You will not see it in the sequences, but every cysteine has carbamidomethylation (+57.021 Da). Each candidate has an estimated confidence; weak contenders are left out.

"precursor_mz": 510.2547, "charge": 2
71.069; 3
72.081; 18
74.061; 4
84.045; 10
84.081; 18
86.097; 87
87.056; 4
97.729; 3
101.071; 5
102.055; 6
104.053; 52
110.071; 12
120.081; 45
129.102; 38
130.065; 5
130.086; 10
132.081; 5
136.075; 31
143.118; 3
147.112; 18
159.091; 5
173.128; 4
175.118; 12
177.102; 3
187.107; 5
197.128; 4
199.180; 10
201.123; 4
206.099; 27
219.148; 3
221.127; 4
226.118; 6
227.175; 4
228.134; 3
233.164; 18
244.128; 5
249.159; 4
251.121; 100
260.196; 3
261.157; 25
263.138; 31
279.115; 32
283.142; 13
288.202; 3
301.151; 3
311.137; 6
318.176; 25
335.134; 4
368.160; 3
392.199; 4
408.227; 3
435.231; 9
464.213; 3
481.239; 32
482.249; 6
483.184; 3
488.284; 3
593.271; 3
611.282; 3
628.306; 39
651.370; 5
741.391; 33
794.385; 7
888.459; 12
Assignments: {"84.081": "imm. K-NH3", "86.097": "imm. L/I", "87.056": "imm. N", "104.053": "imm. M", "120.081": "imm. F", "129.102": "y1-H2O", "130.086": "y1-NH3", "136.075": "imm. Y", "147.112": "y1", "244.128": "y2-NH3", "251.121": "a2", "261.157": "y2", "279.115": "b2", "283.142": "int. FY-CO", "301.151": "y3-NH3", "311.137": "int. FY", "318.176": "y3", "335.134": "int. YGN", "368.160": "int. FYG", "392.199": "b3", "408.227": "int. FIF", "464.213": "y4-NH3", "481.239": "y4", "611.282": "y5-NH3", "628.306": "y5", "741.391": "y6", "888.459": "y7"}
Candidate: MFIFYGNK 0.99
Chemical formula: C50H70N10O11S | Monoisotopic mass: 1018.4946 Da | Error: +0.2 ppm | Share of listed intensity explained: 71% | Protein match: AP-2 complex subunit alpha-2 (Ap2a2, P17427) | Location: 737-744 | Organism: Mus musculus | Order not fixed by the main ion series: none

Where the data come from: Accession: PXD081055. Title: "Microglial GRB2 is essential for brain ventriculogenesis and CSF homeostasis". Taxonomy: Mus musculus. Sample conditions: material: whole brain; genotype: microglia-specific Grb2 knockout (Cx3cr1-Cre Grb2 fl/fl); health: hydrocephalus. Proteins were proteolysed with trypsin. The measurements used Q Exactive Plus as the mass spectrometer and HCD for fragmentation.